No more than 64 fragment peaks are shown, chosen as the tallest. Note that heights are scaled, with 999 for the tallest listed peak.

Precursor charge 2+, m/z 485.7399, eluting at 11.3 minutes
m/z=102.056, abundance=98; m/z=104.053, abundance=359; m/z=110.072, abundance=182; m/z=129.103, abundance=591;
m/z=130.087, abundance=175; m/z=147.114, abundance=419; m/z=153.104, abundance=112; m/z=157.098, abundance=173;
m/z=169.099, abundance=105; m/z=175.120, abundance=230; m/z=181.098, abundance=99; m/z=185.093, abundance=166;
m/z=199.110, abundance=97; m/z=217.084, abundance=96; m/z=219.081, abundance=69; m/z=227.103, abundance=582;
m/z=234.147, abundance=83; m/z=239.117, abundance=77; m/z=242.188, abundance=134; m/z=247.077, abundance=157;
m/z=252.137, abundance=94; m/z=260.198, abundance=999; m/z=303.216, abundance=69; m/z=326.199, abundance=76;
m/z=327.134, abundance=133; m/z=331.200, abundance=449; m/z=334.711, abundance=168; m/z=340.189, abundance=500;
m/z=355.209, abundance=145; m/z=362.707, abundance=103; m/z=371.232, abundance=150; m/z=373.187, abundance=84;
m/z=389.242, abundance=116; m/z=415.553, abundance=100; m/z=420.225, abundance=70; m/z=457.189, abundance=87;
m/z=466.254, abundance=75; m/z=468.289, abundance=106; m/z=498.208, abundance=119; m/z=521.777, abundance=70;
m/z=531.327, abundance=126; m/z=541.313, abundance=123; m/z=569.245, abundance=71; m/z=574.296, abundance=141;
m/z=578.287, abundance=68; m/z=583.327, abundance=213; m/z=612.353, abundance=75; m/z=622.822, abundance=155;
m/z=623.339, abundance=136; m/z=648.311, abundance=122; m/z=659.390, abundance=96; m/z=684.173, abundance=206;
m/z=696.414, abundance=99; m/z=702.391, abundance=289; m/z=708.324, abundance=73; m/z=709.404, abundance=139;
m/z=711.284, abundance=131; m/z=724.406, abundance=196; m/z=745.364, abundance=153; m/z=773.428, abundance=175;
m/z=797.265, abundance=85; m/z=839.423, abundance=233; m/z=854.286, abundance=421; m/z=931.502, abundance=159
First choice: MDTHPEIK (95%)
Modifications: none
Elemental formula: C41H67N11O14S
Precursor mass error: +6.5 ppm
Share of listed intensity explained: 42%
Backbone bonds with an ion: 5 of 7
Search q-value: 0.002
Residues whose order the peaks leave open: T3-P5
Peak identities:
mz,ion
102.056,immonium E
104.053,immonium M
110.072,immonium H
129.103,y(1)-H2O
130.087,y(1)-NH3
147.114,y(1)
219.081,a(2)
242.188,y(2)-H2O
247.077,b(2)
260.198,y(2)
340.189,internal PEI
362.707,y(6)++
371.232,y(3)-H2O
389.242,y(3)
420.225,y(7)++
468.289,y(4)-H2O
711.284,b(6)
724.406,y(6)
839.423,y(7)
Another precursor seems to contribute: KKPNDIPSEGTAGNDIKR (4+), giving y(1) 175.120, y(2) 303.216, y(4) 531.327, b(5) 583.327, b(6) 696.414, y(6) 702.391, y(7) 773.428, y(9) 931.502

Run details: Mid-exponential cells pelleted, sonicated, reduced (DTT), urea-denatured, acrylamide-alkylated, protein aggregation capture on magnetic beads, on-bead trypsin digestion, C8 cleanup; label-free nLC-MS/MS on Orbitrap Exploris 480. The sample: material: cells; genotype: wild type; treatment: electron donor: methanol; dose: 20 mM; medium: sulfate basal medium with cobalt and vitamin B12; time: mid-exponential phase. The sample was digested using trypsin. Acquisition details: instrument Orbitrap Exploris 480, fragmentation HCD.